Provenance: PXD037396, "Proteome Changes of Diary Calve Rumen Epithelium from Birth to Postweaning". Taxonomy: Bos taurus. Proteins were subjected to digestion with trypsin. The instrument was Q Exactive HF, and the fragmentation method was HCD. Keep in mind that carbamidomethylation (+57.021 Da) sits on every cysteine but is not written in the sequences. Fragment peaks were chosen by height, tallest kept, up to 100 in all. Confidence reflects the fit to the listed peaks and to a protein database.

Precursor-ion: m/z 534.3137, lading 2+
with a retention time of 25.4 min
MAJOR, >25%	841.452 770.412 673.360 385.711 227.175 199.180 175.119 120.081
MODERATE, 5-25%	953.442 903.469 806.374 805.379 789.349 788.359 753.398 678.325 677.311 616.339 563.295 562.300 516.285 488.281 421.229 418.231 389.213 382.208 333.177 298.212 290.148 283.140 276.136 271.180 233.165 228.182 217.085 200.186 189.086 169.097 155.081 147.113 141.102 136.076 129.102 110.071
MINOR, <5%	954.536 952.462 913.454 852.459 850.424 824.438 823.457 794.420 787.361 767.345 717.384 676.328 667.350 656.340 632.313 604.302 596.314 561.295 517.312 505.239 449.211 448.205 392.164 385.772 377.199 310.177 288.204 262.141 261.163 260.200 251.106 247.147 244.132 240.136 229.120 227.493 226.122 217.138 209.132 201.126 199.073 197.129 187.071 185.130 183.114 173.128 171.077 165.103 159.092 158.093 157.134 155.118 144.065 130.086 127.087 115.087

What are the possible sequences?
LIAPGQVVDR
Probability correct: 0.99

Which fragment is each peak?
m/z 175.119: y1
m/z 290.148: y2
m/z 389.213: y3
m/z 488.281: y4
m/z 616.339: y5
m/z 673.360: y6
m/z 770.412: y7
m/z 385.711: y7^2
m/z 841.452: y8
m/z 421.229: y8^2
m/z 954.536: y9
m/z 227.175: b2
m/z 298.212: b3
m/z 158.093: y1-17
m/z 656.340: y6-17
m/z 377.199: y7-17^2
m/z 199.180: a2
m/z 127.087: PG-28 internal
m/z 141.102: AP-28 internal
m/z 155.081: PG internal
m/z 157.134: IA-28 internal
m/z 169.097: AP internal
m/z 185.130: IA internal
m/z 283.140: PGQ internal
m/z 382.208: PGQV internal

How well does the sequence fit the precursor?
The error is -0.6 ppm, given a calculated m/z of 534.3140.